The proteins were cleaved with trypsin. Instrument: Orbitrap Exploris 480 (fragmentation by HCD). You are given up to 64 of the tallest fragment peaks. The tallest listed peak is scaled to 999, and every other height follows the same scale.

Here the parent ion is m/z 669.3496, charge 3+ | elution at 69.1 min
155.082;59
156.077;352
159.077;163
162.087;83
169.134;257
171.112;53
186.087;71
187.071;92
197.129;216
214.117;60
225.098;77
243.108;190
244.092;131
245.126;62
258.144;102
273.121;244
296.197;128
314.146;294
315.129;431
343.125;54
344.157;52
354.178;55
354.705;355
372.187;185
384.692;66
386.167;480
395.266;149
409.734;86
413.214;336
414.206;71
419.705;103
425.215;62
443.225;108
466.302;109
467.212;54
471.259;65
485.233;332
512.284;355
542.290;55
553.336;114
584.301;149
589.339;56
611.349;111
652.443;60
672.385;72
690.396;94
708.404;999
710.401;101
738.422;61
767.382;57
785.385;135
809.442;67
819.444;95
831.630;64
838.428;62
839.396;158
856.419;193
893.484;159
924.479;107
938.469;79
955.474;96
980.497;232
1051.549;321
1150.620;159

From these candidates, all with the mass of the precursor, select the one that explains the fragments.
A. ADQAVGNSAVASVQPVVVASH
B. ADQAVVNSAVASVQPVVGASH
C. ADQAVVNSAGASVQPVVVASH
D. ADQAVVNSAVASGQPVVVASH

Answer: D (ADQAVVNSAVASGQPVVVASH). The number of matched b and y ions is 12 for A, 16 for B, 16 for C and 19 for D.

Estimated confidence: 99%
What each peak is: 156.077 -> y1, 159.077 -> a2, 169.134 -> int PV-CO, 171.112 -> int AV, 186.087 -> int GQ, 187.071 -> b2, 197.129 -> int PV, 214.117 -> int VN, 225.098 -> y2-H2O, 243.108 -> y2, 244.092 -> int DQ, 258.144 -> int SAV, 273.121 -> int NSA, 296.197 -> int PVV, 314.146 -> y3, 315.129 -> b3, 344.157 -> int ASGQ, 354.705 -> y7(2+), 372.187 -> int VNSA, 386.167 -> b4, 395.266 -> int PVVV, 409.734 -> y8-H2O(2+), 413.214 -> y4, 466.302 -> int PVVVA, 485.233 -> b5, 512.284 -> y5, 553.336 -> int PVVVAS, 584.301 -> b6, 611.349 -> y6, 690.396 -> y7-H2O, 708.404 -> y7, 785.385 -> b8, 819.444 -> y8-NH3, 839.396 -> b9-NH3, 856.419 -> b9, 893.484 -> y9, 938.469 -> b10-NH3, 955.474 -> b10, 1051.549 -> y11, 1150.620 -> y12